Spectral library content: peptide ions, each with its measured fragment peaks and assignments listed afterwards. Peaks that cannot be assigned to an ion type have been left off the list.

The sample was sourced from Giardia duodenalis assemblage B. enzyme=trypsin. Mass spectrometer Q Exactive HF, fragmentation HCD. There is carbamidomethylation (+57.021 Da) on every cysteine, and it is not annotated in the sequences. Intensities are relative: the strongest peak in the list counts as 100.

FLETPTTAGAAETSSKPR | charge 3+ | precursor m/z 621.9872
#1 171.1130 (12) (int TP-CO)
#2 175.1195 (13) (y1)
#3 181.0972 (6) (int TP-H2O)
#4 199.1079 (12) (int TP)
#5 213.0867 (12) (int ET-H2O)
#6 215.1385 (10) (int LE-CO)
#7 230.1132 (11) (int TAG)
#8 231.0975 (6) (int ET)
#9 233.1647 (100) (a2)
#10 243.1341 (9) (int LE)
#11 261.1595 (45) (b2)
#12 272.1725 (15) (y2)
#13 282.1444 (11) (int TPT-H2O)
#14 300.1549 (6) (int TPT)
#15 390.2031 (10) (b3)
#16 502.2612 (5) (y10++)
#17 537.7822 (5) (y11++)
#18 574.3290 (7) (y5)
#19 588.3036 (14) (b5)
#20 638.8246 (10) (y13++)
#21 675.3801 (18) (y6)
#22 687.3541 (74) (y14++)
#23 737.8788 (18) (y15++)
#24 793.3943 (10) (y16-H2O++)
#25 802.3953 (8) (y16++)
#26 804.4229 (16) (y7)
#27 875.4579 (26) (y8)
#28 946.4904 (11) (y9)
#29 1003.5131 (42) (y10)
#30 1074.5571 (22) (y11)
#31 1175.6047 (16) (y12)
#32 1276.6541 (9) (y13)
Conf.: 0.99

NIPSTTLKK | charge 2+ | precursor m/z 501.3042
#1 70.0659 (12) (imm P)
#2 84.0814 (30) (imm K-NH3)
#3 86.0970 (50) (imm L/I)
#4 101.1075 (3) (imm K)
#5 129.1024 (44) (y1-H2O)
#6 130.0860 (6) (y1-NH3)
#7 147.1128 (11) (y1)
#8 185.0918 (3) (int PS)
#9 197.1278 (2) (int TL-H2O)
#10 200.1393 (100) (a2)
#11 215.1385 (3) (int TL)
#12 228.1342 (12) (b2)
#13 275.2066 (4) (y2)
#14 387.1861 (4) (int PSTT)
#15 387.7388 (10) (y7++)
#16 590.3875 (2) (y5)
#17 677.4131 (4) (y6)
#18 774.4717 (52) (y7)
Conf.: 0.99